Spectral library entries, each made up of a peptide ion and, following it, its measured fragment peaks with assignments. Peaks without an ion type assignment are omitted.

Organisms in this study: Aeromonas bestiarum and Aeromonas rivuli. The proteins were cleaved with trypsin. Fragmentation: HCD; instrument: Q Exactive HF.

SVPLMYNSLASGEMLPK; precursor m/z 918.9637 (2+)
129.103 49 y1-H2O+
130.086 20 y1-NH3+
136.075 17 imm. Y
147.113 30 y1+
159.113 42 a2+
187.108 12 b2+
226.155 24 y2-H2O+
244.165 100 y2+
266.151 8 b3-H2O+
284.160 11 b3+
342.185 29 internal PLM
357.251 9 y3+
379.234 9 b4-H2O+
488.291 6 y4+
674.352 6 y6+
761.387 10 y7+
832.423 10 y8+
945.492 6 y9+
1032.524 9 y10+
P(correct): 0.99